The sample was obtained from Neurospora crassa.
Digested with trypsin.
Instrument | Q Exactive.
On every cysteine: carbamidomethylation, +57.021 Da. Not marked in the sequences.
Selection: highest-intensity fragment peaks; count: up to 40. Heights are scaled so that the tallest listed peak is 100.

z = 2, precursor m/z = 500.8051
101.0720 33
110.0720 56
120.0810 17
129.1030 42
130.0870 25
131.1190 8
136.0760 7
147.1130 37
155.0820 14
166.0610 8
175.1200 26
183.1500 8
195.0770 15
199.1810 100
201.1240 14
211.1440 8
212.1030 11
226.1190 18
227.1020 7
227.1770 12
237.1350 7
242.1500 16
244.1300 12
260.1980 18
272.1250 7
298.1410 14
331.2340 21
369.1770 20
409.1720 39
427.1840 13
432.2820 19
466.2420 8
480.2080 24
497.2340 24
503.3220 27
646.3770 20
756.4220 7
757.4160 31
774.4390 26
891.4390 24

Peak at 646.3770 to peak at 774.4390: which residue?
The residue matching the gap of 128.0620 is glutamine (Q), residue mass 128.0586.

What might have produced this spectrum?
LLQE[Methyl]ATAIK (90%)

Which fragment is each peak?
  101.07 imm Q
  129.10 y1-H2O
  130.09 y1-NH3
  147.11 y1
  199.18 a2
  226.12 ATA-H2O internal
  227.18 b2
  242.15 LQ internal
  244.13 ATA internal
  260.20 y2
  272.13 QE[Methyl] internal
  331.23 y3
  432.28 y4
  503.32 y5
  646.38 y6
  756.42 y7-H2O
  757.42 y7-NH3
  774.44 y7

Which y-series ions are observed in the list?
y1, y2, y3, y4, y5, y6 and y7.

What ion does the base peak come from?
The peak at m/z 199.1810 is assigned to a2, which represents the first 2 residues (LL), charge 1+, minus CO.

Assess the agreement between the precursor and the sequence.
The computed m/z is 500.8055; the error is therefore -0.8 ppm.